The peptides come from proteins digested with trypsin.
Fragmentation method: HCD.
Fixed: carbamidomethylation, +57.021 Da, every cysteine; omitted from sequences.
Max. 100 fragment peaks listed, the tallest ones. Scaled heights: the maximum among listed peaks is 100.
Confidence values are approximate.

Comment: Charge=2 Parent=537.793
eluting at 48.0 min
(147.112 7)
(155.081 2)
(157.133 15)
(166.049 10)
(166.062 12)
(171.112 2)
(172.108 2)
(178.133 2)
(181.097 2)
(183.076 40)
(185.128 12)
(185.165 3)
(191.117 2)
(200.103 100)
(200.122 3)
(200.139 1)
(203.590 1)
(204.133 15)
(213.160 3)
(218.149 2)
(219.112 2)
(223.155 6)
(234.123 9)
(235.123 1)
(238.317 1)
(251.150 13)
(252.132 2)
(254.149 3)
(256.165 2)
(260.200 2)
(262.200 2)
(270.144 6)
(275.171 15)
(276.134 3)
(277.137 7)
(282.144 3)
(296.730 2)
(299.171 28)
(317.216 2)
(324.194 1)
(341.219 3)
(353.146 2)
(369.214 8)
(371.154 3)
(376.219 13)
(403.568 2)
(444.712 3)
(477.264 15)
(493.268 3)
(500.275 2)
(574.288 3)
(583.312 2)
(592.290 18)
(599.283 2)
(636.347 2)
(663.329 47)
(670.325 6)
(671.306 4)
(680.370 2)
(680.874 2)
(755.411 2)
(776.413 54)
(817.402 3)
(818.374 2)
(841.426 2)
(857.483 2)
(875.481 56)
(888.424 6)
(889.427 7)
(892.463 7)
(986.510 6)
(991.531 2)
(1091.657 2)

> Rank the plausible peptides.
AQVLADTTAGK
Certainty: almost certain

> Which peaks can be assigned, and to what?
200.103 b2, 875.481 y9, 776.413 y8, 663.329 y7, 183.076 b2-NH3, 299.171 b3, 592.290 y6, 204.133 y2, 275.171 y3, 157.133 internal LA-CO, 477.264 y5, 376.219 y4, 185.128 internal LA, 147.112 y1, 986.510 y10-NH3, 282.144 b3-NH3, 185.165 internal VL-CO, 213.160 internal VL, 493.268 y10-H2O^2, 341.219 internal QVL, 172.108 a2

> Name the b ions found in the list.
b2 and b3.

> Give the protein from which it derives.
Transketolase (B9G79_02120, A0A1Z3N4N1, Bdellovibrio bacteriovorus), residues 537 to 547.

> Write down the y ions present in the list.
y1, y2, y3, y4, y5, y6, y7, y8 and y9.